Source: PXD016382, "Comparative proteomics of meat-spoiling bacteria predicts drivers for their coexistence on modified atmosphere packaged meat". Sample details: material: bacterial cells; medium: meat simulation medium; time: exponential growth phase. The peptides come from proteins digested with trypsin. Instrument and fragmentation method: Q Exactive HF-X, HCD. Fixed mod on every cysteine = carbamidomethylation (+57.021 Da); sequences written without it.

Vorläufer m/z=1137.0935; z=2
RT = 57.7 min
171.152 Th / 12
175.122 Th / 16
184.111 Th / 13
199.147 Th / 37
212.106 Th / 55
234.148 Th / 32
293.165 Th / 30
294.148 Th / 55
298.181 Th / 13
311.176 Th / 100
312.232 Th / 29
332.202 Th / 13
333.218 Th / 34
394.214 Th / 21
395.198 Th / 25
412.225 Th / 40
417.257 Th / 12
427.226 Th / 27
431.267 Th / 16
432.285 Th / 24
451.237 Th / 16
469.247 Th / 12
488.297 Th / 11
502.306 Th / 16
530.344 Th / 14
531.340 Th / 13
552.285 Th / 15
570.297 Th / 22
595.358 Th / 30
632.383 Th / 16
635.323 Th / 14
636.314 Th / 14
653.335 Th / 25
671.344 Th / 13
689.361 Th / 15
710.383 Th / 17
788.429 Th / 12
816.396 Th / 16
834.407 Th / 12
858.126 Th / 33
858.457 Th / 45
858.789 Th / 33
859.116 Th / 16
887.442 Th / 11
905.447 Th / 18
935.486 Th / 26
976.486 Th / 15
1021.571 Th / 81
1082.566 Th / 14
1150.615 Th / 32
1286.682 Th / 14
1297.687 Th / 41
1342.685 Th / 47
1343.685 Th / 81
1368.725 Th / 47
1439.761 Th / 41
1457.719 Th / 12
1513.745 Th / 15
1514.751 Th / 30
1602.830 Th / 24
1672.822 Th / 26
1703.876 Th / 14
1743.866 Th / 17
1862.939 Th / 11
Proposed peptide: NPVTGTTYAAFEPTLDYVVSK
Confidence: 90%
Alternative assignments: -
Calculated monoisotopic mass: 2272.1263 Da
Error: +20.3 ppm
Observed mass: 2272.172 Da
Interpreted peaks:
mz,ion
184.111,a2
212.106,b2
234.148,y2
293.165,b3-H2O
294.148,b3-NH3
298.181,internal-PVT
311.176,b3
333.218,y3
394.214,b4-H2O
395.198,b4-NH3
412.225,b4
427.226,internal-PTLD
432.285,y4
451.237,b5-H2O
469.247,b5
552.285,b6-H2O
570.297,b6
595.358,y5
653.335,b7-H2O
671.344,b7
689.361,internal-PTLDYV
710.383,y6
816.396,b8-H2O
834.407,b8
887.442,b9-H2O
905.447,b9
976.486,b10
1021.571,y9
1150.615,y10
1297.687,y11
1368.725,y12
1439.761,y13
1602.830,y14
1703.876,y15
Another precursor seems to contribute: VVIFAAGTGNPYFSTDTTAALR [z=2] - y1 175.122, b2 199.147, b3 312.232, b5 530.344, y6 632.383, y9 935.486, y10 1082.566, y12 1342.685, y14 1513.745